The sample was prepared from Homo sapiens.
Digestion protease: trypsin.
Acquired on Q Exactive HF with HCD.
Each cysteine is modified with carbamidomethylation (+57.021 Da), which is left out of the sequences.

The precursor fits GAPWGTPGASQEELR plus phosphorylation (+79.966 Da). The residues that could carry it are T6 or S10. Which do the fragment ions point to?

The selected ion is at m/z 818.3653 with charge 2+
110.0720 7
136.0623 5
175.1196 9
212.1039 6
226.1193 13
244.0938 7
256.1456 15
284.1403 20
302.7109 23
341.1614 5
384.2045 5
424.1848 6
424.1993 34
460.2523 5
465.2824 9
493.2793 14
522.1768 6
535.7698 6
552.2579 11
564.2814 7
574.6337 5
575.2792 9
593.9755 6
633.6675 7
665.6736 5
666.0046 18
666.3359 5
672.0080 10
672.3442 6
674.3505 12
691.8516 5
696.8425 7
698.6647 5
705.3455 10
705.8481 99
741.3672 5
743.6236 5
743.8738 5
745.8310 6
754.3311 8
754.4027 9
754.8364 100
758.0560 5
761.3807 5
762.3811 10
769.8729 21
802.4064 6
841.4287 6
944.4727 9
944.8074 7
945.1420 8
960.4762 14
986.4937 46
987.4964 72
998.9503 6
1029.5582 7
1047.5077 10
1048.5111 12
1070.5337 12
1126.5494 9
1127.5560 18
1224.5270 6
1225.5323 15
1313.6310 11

The modification is on T6: GAPWGT[Phospho]PGASQEELR. The fragment evidence, y6 at 761.3807 and y9 at 986.4937, agrees with T6 but not with S10.

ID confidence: 99%
Assigned peaks:
y1 175.1196
b3 226.1193
b6-H3PO4 552.2579
y5 674.3505
y13-H3PO4 2+ 705.3455
y13 2+ 754.3311
y6 761.3807
y9 986.4937
y11-H3PO4 1126.5494
y11 1224.5270